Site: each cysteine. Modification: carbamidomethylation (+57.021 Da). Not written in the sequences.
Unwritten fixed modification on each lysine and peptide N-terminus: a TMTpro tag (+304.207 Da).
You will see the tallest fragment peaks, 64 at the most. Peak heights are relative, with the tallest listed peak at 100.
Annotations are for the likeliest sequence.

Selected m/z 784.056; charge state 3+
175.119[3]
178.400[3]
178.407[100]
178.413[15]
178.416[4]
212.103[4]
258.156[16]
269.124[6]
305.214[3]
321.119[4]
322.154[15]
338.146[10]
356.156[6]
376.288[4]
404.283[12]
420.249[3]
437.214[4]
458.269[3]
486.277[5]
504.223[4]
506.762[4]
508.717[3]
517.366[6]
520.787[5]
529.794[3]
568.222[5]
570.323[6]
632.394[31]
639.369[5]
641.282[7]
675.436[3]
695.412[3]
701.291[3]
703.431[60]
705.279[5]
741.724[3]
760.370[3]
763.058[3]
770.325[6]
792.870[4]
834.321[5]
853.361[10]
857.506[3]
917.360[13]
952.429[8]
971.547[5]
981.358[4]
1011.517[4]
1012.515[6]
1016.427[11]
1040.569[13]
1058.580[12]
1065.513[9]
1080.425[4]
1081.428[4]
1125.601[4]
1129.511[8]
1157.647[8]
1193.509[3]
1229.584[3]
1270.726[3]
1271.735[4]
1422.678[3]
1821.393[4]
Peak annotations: 175.119 y1; 322.154 y2; 568.222 y4; 705.279 y5; 834.321 y6; 981.358 y7; 1080.425 y8; 1193.509 y9; 404.283 b1; 517.366 b2; 632.394 b3; 703.431 b4; 857.506 b6; 971.547 b8; 1058.580 b9; 1157.647 b10; 1270.726 b11; 258.156 y2-CH4SO; 504.223 y4-CH4SO; 641.282 y5-CH4SO; 770.325 y6-CH4SO; 917.360 y7-CH4SO; 1016.427 y8-CH4SO; 1129.511 y9-CH4SO; 1040.569 b9-H2O; 376.288 a1; 675.436 a4; 212.103 internal-PGG; 269.124 internal-PGGG; 356.156 internal-PGGGS; 305.214 cleaved tag; 1081.428 y8 iso1; 1271.735 b11 iso1
Hits:
* VLDAPGGGSVLVM(ox)EHMDM(ox)R, confident
Mods: oxidation on M13 and oxidation on M18
Elemental formula: C92[13C]7H165N25[15N]2O32S3
Calculated mass: 2349.1452 Da
Share of listed intensity explained: 55%
Cleavages seen: 15 of 18
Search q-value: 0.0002
Protein: Ketosamine-3-kinase (FN3KRP, Q9HA64)
Protein's organism: Homo sapiens
Measured neutral mass: 2349.146 Da
Residues the ladder does not order: P5-G6, M16-D17

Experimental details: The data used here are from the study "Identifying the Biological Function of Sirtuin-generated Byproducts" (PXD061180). Source organism: Homo sapiens. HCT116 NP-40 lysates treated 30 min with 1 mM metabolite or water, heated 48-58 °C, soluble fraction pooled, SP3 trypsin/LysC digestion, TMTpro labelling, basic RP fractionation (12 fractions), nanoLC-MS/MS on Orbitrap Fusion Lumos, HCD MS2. Sample conditions: strain: HCT116; material: cell lysate; extract: soluble fraction after 48-58 °C heat gradient; multiplexed treatments: water control, O-acetyl-ADP-ribose, ADP-ribose, nicotinamide, NAD, AMP (1 mM each). The digesting enzyme was trypsin. Tandem mass spectra were obtained on Orbitrap Fusion Lumos by means of HCD fragmentation.